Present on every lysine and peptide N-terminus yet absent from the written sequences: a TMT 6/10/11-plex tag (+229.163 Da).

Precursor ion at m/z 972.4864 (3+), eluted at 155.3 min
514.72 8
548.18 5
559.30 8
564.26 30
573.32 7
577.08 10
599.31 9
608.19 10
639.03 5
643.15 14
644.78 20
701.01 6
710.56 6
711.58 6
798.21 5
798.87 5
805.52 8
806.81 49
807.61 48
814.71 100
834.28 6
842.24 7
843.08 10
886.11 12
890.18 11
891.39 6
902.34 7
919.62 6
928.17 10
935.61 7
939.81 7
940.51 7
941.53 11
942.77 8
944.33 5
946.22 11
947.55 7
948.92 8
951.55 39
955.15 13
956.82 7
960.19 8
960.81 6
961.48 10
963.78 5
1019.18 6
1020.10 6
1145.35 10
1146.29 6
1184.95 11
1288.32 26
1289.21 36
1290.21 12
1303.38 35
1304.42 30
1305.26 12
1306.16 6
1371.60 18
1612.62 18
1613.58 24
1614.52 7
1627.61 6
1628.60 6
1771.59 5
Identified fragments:
548.18	y4
890.18	y7
1019.18	y8
1288.32	y11
644.78	y11 2+
1612.62	y14
806.81	y14 2+
842.24	y15 2+
886.11	y16 2+
935.61	y17 2+
577.08	b3
902.34	b6
1145.35	b9
1303.38	b11
1627.61	b14
814.71	b14 2+
948.92	b17 2+
1184.95	b21 2+
1371.60	b24 2+
643.15	y5-H2O
939.81	b17-H2O 2+
1146.29	b9 13C
1304.42	b11 13C
1628.60	b14 13C
Matches:
* YPSPPMGSVSAPNLPTAEDNLE[Dehydrated]YVR (prob. 25%)
* YPSPPMGSVSAPNLPTAE[Dehydrated]DNLEYVR (prob. 5%)
* YPSPPMGSVSAPNLPTAED[Dehydrated]NLEYVR (prob. 5%)
Too few site-determining ions to place the modification firmly.
Observed mass: 2914.437 Da

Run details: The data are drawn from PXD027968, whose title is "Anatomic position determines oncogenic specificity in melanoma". Taxonomy: Homo sapiens. The sample: strain: WM3918; material: melanoma cells; genotype: CRKL overexpression; extract: anti-V5 immunoprecipitation; multiplexed groups: V5-tagged CRKL bait (6 replicates) and untagged CRKL control (5 replicates). Proteins were cut into peptides with trypsin. The spectra come from Orbitrap Fusion Lumos, and fragmentation was by CID. Fragment masses are of low resolution, good to about 0.5 m/z.